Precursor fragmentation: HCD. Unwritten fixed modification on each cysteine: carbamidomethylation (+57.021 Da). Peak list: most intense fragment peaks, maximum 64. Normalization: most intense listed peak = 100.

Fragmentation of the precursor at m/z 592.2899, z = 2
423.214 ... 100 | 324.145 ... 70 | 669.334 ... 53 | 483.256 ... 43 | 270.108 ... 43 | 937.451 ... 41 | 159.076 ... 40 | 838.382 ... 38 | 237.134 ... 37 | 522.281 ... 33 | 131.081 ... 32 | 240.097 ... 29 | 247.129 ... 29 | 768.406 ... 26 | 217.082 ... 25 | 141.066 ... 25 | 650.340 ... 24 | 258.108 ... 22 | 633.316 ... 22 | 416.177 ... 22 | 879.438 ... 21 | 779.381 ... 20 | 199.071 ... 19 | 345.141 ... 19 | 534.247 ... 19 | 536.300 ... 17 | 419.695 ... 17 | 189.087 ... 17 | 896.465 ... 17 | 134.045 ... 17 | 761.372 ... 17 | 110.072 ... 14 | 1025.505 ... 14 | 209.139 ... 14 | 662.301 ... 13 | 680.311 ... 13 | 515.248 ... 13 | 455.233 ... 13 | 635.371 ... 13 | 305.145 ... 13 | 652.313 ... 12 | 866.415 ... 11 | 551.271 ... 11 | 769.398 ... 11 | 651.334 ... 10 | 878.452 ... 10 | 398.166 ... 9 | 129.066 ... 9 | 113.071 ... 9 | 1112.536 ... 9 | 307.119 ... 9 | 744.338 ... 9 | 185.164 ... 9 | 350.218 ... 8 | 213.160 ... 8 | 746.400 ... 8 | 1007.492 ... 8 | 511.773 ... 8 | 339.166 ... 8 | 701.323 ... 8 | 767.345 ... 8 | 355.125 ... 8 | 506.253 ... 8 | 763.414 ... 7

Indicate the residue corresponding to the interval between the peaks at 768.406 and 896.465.
The gap is 128.059, which matches glutamine (Q), residue mass 128.059.

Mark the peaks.
134.045,y1 +D
247.129,y2 +L
483.256,y4 +HV
669.334,y5 +W
768.406,y6 +V
896.465,y7 +Q
1025.505,y8 +E
1112.536,y9 +S
159.076,b2 +AS
416.177,b4 +EQ
515.248,b5 +V
701.323,b6 +W
838.382,b7 +H
419.695,b7(2+)
937.451,b8 +V
878.452,y7-H2O
879.438,y7-NH3
1007.492,y8-H2O
141.066,b2-H2O
270.108,b3-H2O
398.166,b4-H2O
131.081,a2
185.164,internal-VL-CO
189.087,internal-SE-CO
199.071,internal-SE-H2O
209.139,internal-HV-CO
213.160,internal-VL
217.082,internal-SE
237.134,internal-HV
240.097,internal-EQ-H2O
258.108,internal-EQ
324.145,internal-WH
345.141,internal-SEQ
350.218,internal-HVL
423.214,internal-VWH
522.281,internal-VWHV
536.300,internal-WHVL
551.271,internal-QVWH
110.072,immonium H

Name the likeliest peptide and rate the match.
ASEQVWHVLD (confidence 99%)

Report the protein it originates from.
Golgi reassembly-stacking protein 1 (GORASP1, Q9BQQ3), residues 108 to 117.

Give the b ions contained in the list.
b2, b4, b5, b6, b7 and b8.

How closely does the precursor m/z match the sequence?
Theory gives m/z 592.2907; the error is then -1.4 ppm.

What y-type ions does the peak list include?
y1, y2, y4, y5, y6, y7, y8 and y9.